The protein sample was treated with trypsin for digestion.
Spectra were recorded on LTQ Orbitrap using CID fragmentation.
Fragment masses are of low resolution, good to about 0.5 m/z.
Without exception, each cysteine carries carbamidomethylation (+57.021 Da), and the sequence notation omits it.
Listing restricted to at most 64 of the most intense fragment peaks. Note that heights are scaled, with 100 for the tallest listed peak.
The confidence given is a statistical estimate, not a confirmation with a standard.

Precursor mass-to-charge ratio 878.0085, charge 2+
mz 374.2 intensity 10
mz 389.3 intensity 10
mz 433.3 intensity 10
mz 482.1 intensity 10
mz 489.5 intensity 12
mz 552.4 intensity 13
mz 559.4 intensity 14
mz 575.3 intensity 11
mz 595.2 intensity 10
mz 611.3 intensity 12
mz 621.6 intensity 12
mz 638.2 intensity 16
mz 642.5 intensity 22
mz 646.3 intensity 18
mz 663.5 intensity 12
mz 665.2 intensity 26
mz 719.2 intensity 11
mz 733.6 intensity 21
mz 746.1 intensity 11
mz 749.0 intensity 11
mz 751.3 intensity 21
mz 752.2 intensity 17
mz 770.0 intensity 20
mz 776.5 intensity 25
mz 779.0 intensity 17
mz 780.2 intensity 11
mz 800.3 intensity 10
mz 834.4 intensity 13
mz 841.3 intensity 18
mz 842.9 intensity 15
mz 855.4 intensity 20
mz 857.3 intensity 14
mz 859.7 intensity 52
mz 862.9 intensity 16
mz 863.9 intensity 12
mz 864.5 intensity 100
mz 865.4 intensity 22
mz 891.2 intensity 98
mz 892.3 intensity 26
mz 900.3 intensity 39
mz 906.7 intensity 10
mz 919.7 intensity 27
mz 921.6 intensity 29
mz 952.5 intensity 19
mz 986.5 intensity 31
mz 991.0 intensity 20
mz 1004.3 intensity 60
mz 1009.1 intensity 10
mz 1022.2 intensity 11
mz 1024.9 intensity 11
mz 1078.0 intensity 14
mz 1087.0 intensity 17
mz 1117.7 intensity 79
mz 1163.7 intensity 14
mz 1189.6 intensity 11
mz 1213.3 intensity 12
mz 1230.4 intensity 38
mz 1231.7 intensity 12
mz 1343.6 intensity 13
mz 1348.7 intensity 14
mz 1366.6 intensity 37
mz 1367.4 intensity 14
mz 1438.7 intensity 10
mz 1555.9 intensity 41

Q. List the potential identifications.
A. AKPDLILIGTSSAVANGK
ID confidence: secure
Other possibilities: none in contention

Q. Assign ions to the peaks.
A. y4 at 389.3, y6 or y12^2 at 559.4, b6 at 638.2, y7 at 646.3, y8 or b7-H2O at 733.6, b7 at 751.3, y9 at 834.4, b8 at 864.5, b8 M+1 at 865.4, y10 at 891.2, y10 M+1 at 892.3, b9 at 921.6, y11 at 1004.3, y12 at 1117.7, y13 at 1230.4, y14 at 1343.6, b14-H2O at 1348.7, b14 at 1366.6, y16 at 1555.9

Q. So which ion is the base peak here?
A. The ion b8 gives the peak at m/z 864.5; it corresponds to the first 8 residues (AKPDLILI), charge 1+.

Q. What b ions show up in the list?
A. b6, b7, b8, b9 and b14.